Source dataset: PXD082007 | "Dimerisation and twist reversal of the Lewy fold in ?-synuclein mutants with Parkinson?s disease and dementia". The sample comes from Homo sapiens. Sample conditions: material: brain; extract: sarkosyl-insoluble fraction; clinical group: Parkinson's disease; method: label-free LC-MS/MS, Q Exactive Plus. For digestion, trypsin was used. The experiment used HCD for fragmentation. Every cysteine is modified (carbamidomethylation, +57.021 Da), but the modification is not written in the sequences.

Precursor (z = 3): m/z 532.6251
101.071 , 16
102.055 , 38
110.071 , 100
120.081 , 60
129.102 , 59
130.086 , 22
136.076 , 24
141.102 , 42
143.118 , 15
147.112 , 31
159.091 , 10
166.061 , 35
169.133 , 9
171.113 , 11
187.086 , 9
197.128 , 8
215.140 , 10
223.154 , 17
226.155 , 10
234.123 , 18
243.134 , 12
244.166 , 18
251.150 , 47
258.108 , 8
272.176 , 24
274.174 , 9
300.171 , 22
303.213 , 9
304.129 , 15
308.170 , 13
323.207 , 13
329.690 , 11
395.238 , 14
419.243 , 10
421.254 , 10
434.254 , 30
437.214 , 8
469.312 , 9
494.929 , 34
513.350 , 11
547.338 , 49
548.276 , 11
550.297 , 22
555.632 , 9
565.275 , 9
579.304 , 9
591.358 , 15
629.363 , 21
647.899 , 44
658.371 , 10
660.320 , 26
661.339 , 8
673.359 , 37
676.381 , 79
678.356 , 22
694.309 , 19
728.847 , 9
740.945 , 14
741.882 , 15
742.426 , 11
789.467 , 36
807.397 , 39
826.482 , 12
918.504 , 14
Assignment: IHGLEQELELMRK - high, 99%
Bonds covered: 12 of 12
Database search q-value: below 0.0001
Measured neutral mass: 1594.853 Da
Order taken from the database: none
What each peak is: {"imm. H": 110.071, "y5": 676.381, "y1-H2O": 129.102, "y4": 547.338, "b2": 251.150, "b7": 807.397, "imm. E": 102.055, "y11(2+)": 673.359, "y6": 789.467, "y12(3+)": 494.929, "y1": 147.112, "y3": 434.254, "b6": 678.356, "b5": 550.297, "y1-NH3": 130.086, "a2": 223.154, "imm. Q": 101.071, "y12(2+)": 741.882, "int. GL-CO": 143.118, "y6(2+)": 395.238, "y7": 918.504, "b3": 308.170, "int. LE": 243.134, "int. GL": 171.113, "y5-H2O(2+)": 329.690, "int. LE-CO": 215.140, "b4": 421.254, "y5-H2O": 658.371, "y9-H2O(2+)": 579.304, "y2": 303.213, "y4(2+)": 274.174, "int. EQ": 258.108, "int. HGLE": 437.214}